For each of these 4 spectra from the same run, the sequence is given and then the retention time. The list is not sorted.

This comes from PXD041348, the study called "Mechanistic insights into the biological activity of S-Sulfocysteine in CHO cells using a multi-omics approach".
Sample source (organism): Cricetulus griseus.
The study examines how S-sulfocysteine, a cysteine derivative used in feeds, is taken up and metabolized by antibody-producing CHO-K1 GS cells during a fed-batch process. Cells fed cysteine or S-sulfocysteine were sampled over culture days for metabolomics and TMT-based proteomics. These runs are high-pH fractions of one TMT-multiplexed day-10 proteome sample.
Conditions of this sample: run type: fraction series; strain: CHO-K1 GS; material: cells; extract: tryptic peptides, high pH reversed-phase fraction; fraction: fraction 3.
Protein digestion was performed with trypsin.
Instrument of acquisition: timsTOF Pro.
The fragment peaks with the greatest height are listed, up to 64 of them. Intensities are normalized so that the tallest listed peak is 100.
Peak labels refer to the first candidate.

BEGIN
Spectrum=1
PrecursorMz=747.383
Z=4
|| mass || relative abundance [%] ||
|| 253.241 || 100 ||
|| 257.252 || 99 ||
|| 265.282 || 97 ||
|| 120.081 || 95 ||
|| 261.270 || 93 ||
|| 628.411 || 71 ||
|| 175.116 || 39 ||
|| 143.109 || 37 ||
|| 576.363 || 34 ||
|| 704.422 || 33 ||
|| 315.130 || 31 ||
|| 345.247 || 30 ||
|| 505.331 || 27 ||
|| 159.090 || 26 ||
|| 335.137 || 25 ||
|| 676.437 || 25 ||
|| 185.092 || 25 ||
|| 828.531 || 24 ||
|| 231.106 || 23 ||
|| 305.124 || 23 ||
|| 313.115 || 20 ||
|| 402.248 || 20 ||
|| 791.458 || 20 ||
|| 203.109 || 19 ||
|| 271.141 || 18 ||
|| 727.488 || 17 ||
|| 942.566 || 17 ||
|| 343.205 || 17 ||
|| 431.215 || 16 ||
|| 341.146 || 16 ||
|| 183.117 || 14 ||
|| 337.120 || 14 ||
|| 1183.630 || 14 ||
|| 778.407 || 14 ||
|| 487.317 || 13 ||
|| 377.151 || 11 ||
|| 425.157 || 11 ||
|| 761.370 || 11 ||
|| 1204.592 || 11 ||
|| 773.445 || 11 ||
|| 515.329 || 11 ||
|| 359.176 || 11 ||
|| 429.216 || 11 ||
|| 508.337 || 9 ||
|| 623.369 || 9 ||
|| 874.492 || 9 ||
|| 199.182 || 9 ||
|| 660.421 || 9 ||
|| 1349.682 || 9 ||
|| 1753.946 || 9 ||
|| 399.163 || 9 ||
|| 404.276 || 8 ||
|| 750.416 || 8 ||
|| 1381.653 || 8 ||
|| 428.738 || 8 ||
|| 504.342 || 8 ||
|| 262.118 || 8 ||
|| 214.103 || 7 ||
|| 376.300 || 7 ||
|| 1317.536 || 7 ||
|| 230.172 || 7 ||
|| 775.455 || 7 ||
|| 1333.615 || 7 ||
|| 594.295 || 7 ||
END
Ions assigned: y1 (175.116), y4 (402.248), y5 (515.329), y6 (628.411), y7 (727.488), y8 (828.531), y9 (942.566), b1 (404.276), b2 (505.331), b3 (576.363), b4 (704.422), b5 (791.458), b2-H2O (487.317), b5-H2O (773.445), b6-H2O (874.492), b9-H2O (1204.592), internal QGE (315.130), Imm-F (120.081)
Candidate sequences:
1. [TMTpro]-VTAQSTNSEETMQGEFNTVLLAVGR	0.99
tR = 154.2 min

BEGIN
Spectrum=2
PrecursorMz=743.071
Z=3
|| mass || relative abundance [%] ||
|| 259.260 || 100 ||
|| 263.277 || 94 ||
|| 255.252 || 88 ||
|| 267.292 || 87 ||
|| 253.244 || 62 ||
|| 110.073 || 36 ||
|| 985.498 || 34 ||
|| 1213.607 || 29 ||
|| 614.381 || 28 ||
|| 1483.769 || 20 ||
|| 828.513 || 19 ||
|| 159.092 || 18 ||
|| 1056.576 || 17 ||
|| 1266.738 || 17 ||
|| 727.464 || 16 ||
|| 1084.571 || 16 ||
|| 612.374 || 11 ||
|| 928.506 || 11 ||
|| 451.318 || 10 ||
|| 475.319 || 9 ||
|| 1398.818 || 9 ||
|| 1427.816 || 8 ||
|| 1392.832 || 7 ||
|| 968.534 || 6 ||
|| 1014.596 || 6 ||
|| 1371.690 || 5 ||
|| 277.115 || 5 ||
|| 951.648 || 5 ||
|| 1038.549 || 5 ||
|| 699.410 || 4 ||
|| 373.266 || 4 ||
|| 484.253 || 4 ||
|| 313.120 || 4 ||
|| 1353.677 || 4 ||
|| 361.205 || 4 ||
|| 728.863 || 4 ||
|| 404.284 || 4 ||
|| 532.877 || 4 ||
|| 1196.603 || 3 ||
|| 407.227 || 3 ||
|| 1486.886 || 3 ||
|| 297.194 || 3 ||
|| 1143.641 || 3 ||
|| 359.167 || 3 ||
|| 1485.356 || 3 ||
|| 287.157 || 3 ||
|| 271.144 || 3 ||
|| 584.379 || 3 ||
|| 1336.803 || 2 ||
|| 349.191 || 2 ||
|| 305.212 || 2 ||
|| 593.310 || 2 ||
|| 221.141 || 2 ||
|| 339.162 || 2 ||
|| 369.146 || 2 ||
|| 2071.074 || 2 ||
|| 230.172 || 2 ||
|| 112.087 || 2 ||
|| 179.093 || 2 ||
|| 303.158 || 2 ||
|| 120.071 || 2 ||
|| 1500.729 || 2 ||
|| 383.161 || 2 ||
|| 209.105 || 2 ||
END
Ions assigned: y1 (451.318), y2 (614.381), y3 (727.464), y4 (828.513), y5 (1014.596), y6 (1143.641), b1 (404.284), b2 (475.319), b3 (612.374), b4 (699.410), b5^2+ (407.227), b7 (985.498), b8 (1084.571), b9 (1213.607), b11 (1500.729), b7-H2O^2+ (484.253), a3 (584.379), a8 (1056.576), Imm-H (110.073), Imm-W (159.092), cleaved tag (305.212)
Candidate sequences:
1. [TMTpro]-VAHSNDGVEWTIYK[TMTpro]	0.99
tR = 102.7 min

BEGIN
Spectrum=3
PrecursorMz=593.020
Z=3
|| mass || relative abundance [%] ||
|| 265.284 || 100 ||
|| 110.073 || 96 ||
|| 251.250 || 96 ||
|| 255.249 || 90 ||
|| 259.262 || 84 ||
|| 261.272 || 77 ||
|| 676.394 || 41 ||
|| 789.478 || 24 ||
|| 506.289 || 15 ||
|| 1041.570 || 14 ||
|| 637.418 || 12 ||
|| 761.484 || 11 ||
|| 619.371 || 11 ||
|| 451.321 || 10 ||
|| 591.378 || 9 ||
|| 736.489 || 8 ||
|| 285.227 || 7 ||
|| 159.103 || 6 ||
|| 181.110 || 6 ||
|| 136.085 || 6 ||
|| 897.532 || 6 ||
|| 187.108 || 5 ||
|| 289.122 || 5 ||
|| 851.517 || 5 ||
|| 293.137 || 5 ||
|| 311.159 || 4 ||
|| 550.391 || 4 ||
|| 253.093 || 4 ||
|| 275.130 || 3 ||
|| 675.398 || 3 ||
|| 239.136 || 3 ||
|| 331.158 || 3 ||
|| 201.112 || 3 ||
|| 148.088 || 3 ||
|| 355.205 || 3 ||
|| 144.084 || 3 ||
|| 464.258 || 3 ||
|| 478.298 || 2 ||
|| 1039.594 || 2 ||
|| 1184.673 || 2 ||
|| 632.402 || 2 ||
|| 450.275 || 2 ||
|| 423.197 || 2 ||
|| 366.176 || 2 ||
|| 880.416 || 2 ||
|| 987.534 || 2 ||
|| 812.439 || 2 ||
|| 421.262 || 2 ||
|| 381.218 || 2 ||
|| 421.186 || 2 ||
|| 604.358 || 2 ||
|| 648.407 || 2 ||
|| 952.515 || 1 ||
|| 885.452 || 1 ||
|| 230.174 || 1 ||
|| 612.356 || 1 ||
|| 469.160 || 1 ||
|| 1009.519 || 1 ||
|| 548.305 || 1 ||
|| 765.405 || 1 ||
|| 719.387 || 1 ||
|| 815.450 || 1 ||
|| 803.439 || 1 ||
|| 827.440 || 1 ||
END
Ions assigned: y1 (451.321), y2 (550.391), y3 (637.418), y4 (736.489), y5 (851.517), b3 (506.289), b4 (619.371), b5 (676.394), b6 (789.478), b8 (1041.570), a3 (478.298), a4 (591.378), a6 (761.484), internal LHD (366.176), internal GLHD (423.197), Imm-H (110.073)
Candidate sequences:
1. [TMTpro]-GSGIGLHDVSVK[TMTpro]	0.99
tR = 84.9 min

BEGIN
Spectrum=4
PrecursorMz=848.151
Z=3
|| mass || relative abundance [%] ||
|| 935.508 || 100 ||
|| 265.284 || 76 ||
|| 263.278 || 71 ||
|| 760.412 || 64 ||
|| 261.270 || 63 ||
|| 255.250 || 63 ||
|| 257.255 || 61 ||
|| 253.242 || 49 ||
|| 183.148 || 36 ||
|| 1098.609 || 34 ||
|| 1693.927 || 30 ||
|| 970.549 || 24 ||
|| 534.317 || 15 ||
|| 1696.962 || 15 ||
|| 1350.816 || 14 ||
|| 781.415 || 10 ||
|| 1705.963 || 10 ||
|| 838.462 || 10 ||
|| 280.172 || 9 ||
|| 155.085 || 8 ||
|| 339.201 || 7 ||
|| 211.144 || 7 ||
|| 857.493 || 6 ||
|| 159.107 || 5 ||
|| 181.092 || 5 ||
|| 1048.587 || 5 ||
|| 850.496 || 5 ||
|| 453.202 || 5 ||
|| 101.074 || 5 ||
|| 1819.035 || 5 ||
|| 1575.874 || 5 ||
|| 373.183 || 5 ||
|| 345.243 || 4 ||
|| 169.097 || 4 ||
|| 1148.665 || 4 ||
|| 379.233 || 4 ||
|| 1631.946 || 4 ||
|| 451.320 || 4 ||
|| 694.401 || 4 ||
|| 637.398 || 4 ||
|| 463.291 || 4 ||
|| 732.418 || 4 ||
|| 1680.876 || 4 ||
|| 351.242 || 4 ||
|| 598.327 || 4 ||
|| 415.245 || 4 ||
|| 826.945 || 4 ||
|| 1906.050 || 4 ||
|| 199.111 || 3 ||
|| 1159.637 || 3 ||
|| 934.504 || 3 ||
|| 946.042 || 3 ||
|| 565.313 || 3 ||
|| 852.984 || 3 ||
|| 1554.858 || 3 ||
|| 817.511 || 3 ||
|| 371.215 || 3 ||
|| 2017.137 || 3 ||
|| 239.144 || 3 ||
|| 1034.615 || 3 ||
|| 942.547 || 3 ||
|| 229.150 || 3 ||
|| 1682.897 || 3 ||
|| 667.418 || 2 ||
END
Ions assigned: y1 (451.320), y4 (694.401), y6 (838.462), y7 (935.508), y8 (1048.587), b3 (534.317), b5 (760.412), b7 (970.549), b8 (1098.609), b17 (1906.050), y13-H2O (1554.858), a5 (732.418), internal PIQ (339.201)
Candidate sequences:
1. [TMTpro]-SAAPEPIQPISVIPGSGGEK[TMTpro]	0.99
tR = 122.8 min